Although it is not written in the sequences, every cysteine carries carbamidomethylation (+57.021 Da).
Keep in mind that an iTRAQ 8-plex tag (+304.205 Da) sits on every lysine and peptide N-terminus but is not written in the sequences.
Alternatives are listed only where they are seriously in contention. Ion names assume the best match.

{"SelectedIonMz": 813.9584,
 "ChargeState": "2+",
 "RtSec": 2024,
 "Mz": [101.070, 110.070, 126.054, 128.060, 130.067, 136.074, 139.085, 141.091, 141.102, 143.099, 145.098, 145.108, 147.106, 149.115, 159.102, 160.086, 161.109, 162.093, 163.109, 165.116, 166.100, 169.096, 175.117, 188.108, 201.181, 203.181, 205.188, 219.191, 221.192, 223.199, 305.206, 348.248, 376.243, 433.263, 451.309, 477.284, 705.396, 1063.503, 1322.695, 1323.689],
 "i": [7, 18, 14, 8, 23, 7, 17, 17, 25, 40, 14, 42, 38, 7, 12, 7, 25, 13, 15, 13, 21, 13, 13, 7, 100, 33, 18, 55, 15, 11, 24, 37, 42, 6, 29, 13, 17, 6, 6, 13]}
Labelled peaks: y1 +K = 451.309; b1 +A = 376.243; b4 +TLD = 705.396; b7 +EDN = 1063.503
Peptide call: ATLDEDNLK, probability 0.90
Modifications: only the fixed ones
Elemental formula: C56[13C]14H119N17[15N]2O24
Calculated mass: 1625.9086 Da
Mass error: -3.9 ppm
Matched intensity: 11%
Bonds covered: 4 of 8
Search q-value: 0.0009
Source protein: Heat shock 70 kDa protein cognate 4 (Hsc70-4, P11147)
Position in protein: 551-559
Taxon: Drosophila melanogaster
Measured neutral mass: 1625.902 Da
Order not shown by the fragments: T2-D4, E5-N7

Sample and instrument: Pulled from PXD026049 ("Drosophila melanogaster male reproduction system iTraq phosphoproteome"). Organism of origin: Drosophila melanogaster. Conditions of this sample: material: male reproductive system (testis, accessory gland, ejaculatory duct, ejaculatory bulb); extract: TiO2 phosphopeptide enrichment; mixed conditions: Wolbachia wMel-infected and uninfected males, 3 replicates each. Digestion of the proteins employed trypsin. For these measurements the instrument was Q Exactive HF and fragmentation was done by HCD.